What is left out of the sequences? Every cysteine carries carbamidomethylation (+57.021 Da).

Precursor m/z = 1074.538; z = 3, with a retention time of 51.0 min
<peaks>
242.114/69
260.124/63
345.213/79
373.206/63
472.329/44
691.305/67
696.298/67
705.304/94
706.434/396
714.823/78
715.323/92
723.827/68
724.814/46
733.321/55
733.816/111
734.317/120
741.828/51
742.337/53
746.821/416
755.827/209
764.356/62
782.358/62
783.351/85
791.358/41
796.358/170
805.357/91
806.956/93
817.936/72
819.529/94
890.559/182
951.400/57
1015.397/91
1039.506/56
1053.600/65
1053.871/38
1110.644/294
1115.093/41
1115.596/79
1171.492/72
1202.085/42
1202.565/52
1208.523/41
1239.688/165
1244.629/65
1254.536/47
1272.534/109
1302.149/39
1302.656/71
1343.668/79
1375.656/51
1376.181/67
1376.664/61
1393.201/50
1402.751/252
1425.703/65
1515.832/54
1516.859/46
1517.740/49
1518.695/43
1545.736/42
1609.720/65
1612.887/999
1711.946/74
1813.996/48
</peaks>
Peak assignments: {"472.329": "y4", "706.434": "y6", "819.529": "y7", "890.559": "y8", "1110.644": "y10", "1239.688": "y11", "1402.751": "y12", "1515.832": "y13", "1612.887": "y14", "806.956": "y14^2+", "1711.946": "y15", "1244.629": "y23^2+", "1302.149": "y24^2+", "260.124": "b3", "373.206": "b4", "1015.397": "b10", "1171.492": "b12", "1272.534": "b13", "705.304": "b14^2+", "755.827": "b15^2+", "1609.720": "b16", "805.357": "b16^2+", "1375.656": "b26^2+", "345.213": "y6-NH3^2+", "242.114": "b3-H2O", "951.400": "b10-CH4SO", "1254.536": "b13-H2O", "696.298": "b14-H2O^2+", "746.821": "b15-H2O^2+", "796.358": "b16-H2O^2+", "1302.656": "y24^2+ 13C"}
Best candidate: TTGIVM(ox)DSGDGVTHTVPIYEGYALPHAILR + a sodium ion in place of a proton (+21.982 Da) (site open)
Match probability: 90%
Neutral mass: 3220.592 Da

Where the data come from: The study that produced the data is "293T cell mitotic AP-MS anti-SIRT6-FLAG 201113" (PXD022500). Organism of origin: Homo sapiens. Experimental condition: strain: HEK293T; material: cells; treatment: paclitaxel (mitotic arrest); time: mitosis; medium: DMEM with 10% fetal bovine serum; extract: anti-FLAG immunoprecipitation, in-gel digest. Digestion was done with trypsin. The spectra come from Q Exactive HF, and fragmentation was by HCD.